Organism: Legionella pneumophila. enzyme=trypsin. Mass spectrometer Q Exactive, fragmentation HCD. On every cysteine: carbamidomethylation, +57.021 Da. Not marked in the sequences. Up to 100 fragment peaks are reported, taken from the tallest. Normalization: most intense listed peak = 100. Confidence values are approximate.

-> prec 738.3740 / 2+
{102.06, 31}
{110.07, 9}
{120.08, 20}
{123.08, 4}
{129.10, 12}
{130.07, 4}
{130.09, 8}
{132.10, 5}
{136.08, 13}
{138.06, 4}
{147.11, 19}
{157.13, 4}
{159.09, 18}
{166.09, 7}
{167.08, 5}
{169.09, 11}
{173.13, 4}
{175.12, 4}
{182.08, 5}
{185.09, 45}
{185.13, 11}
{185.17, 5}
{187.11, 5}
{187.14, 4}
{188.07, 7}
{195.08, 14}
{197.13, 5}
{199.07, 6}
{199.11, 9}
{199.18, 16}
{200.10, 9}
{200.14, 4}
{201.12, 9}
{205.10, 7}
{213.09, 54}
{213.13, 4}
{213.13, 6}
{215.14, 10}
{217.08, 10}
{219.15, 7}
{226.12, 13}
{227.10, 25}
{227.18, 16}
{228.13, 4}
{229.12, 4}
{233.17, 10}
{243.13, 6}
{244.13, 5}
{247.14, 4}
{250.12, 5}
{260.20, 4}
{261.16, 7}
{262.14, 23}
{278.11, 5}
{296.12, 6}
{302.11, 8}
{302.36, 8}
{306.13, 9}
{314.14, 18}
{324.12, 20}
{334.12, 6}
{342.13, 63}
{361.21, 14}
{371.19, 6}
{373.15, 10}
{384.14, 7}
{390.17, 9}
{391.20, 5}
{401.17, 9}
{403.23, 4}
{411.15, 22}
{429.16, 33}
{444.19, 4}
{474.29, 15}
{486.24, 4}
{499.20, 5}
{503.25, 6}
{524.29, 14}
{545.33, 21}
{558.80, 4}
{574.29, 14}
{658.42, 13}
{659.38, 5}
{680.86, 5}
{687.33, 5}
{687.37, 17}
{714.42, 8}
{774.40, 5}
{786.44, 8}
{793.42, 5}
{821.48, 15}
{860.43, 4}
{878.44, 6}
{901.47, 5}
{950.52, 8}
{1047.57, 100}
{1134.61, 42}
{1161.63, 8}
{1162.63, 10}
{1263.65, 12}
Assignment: DPESPEYLALVDK
Assignment confidence: very likely, 90%
Modified residues: none; Molecular formula: C66H102N14O24; Theoretical neutral mass: 1474.7191 Da; Error: +9.7 ppm; Bonds covered: 12 of 12; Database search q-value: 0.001; Order not shown by the fragments: none
Ions assigned: 102.06 E immonium | 129.10 y1-H2O | 130.09 y1-NH3 | 136.08 Y immonium | 147.11 y1 | 157.13 int(LA-CO) | 185.09 a2 | 185.13 int(LA) | 195.08 b2-H2O | 199.07 int(ES-H2O) | 199.11 int(PE-CO) | 213.09 b2 | 217.08 int(ES) | 227.10 int(PE) | 244.13 y2-H2O | 262.14 y2 | 314.14 a3 | 324.12 b3-H2O | 342.13 b3 | 361.21 y3 | 390.17 int(PEY) | 401.17 a4 | 411.15 b4-H2O | 429.16 b4 | 474.29 y4 | 503.25 int(PEYL) | 524.29 y9 2+ | 545.33 y5 | 558.80 y10-H2O 2+ | 574.29 int(PEYLA) | 658.42 y6 | 680.86 y12 2+ | 687.37 int(PEYLAL) | 821.48 y7 | 950.52 y8 | 1047.57 y9 | 1134.61 y10 | 1263.65 y11